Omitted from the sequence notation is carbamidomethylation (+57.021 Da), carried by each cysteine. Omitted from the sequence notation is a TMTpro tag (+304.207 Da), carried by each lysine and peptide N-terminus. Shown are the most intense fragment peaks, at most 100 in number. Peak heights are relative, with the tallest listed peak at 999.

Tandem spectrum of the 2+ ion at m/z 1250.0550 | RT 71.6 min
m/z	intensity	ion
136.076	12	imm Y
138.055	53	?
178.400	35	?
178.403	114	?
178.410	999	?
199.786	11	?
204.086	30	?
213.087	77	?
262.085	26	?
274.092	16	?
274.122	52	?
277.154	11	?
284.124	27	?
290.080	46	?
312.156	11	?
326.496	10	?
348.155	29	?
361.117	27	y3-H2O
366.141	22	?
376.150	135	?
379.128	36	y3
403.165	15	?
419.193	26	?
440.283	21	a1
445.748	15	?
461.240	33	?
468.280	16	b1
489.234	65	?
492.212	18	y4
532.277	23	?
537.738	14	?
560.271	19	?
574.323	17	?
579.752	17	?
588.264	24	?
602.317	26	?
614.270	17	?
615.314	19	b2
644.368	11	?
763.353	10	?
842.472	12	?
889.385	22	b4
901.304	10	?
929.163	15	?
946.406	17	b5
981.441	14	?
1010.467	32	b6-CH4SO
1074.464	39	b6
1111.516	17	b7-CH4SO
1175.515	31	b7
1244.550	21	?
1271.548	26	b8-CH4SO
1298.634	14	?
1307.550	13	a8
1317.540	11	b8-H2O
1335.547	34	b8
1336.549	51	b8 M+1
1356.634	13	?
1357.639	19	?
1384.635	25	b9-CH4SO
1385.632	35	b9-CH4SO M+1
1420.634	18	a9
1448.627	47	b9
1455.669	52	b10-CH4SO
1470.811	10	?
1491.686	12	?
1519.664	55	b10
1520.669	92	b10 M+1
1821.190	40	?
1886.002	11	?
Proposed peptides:
* YM(ox)NCGQTCIAPDYILCEA	0.90
Mods: oxidation on M2 | Monoisotopic mass: 2498.0911 Da | Explained intensity: 26% | From protein: Aldehyde dehydrogenase family 3 member A2 (ALDH3A2, P51648) | Position in protein: 234-251

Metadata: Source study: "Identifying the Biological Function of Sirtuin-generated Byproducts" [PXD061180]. The origin of the sample is Homo sapiens. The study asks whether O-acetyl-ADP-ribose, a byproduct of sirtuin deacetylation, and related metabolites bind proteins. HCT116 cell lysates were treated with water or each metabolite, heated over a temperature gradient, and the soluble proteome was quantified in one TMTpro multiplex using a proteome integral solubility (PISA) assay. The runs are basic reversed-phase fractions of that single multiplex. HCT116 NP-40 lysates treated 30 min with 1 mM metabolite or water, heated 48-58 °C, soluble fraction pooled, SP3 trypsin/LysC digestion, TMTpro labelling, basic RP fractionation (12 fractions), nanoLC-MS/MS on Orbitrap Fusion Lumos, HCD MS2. Sample details: strain: HCT116; material: cell lysate; extract: soluble fraction after 48-58 °C heat gradient; multiplexed treatments: water control, O-acetyl-ADP-ribose, ADP-ribose, nicotinamide, NAD, AMP (1 mM each). Digestion was done with trypsin. Spectra were acquired by HCD fragmentation; the instrument was Orbitrap Fusion Lumos.